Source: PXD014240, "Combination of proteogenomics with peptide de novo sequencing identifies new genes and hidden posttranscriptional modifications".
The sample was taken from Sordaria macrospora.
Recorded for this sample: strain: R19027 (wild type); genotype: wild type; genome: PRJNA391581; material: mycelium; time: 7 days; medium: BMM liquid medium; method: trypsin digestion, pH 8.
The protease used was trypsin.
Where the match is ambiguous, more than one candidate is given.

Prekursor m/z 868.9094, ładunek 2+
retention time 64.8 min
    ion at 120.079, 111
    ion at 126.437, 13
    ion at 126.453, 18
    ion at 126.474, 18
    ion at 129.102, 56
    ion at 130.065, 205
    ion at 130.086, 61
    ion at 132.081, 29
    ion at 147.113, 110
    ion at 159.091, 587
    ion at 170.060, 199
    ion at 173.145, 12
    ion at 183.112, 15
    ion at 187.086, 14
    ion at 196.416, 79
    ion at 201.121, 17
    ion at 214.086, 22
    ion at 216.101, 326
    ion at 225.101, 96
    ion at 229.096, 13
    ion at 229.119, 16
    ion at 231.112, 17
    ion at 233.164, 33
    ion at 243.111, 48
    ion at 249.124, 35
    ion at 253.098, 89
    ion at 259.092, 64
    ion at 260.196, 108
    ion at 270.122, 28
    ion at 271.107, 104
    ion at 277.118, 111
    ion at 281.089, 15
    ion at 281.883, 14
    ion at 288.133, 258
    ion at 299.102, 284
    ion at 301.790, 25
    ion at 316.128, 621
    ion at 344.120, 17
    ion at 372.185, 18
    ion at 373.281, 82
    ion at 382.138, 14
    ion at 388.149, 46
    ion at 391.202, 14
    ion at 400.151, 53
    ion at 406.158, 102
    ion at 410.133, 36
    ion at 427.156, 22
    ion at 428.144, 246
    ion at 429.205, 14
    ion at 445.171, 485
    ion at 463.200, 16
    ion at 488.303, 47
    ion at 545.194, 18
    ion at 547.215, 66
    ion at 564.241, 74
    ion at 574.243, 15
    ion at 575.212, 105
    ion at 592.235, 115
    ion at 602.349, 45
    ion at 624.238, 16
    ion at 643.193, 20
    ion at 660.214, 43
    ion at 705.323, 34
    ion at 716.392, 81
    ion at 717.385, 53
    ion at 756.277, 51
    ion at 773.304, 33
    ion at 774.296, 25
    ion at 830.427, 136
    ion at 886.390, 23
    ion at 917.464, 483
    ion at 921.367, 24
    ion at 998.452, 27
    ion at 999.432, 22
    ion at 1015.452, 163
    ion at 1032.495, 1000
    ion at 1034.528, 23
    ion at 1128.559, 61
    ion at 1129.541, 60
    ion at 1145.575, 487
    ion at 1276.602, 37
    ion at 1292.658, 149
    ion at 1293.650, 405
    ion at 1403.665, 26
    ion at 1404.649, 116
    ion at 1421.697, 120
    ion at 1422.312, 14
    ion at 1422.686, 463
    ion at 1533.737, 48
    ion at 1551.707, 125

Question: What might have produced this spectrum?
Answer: WEEFIDSNNNDLLK
Posterior probability: 0.99
Other possibilities: -

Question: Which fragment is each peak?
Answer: 120.08 is immonium F; 129.10 is y_1-H2O+; 130.09 is y_1-NH3+; 147.11 is y_1+; 159.09 is immonium W; 201.12 is ID-CO internal; 229.12 is ID internal; 249.12 is EF-CO internal; 259.09 is EE internal; 260.20 is y_2+; 277.12 is EF internal; 288.13 is a_2+; 316.13 is b_2+; 344.12 is NND internal; 373.28 is y_3+; 388.15 is EEF-H2O internal; 406.16 is EEF internal; 427.16 is b_3-H2O+; 445.17 is b_3+; 488.30 is y_4+; 564.24 is a_4+; 592.24 is b_4+; 602.35 is y_5+; 705.32 is b_5+; 716.39 is y_6+; 830.43 is y_7+; 917.46 is y_8+; 1032.50 is y_9+; 1128.56 is y_10-NH3+; 1145.58 is y_10+; 1292.66 is y_11+; 1403.67 is y_12-H2O+; 1404.65 is y_12-NH3+; 1421.70 is y_12+

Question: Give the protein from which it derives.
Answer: methionine--tRNA ligase (SMACR_05195, A0A8S8ZUZ7), residues 416 to 429.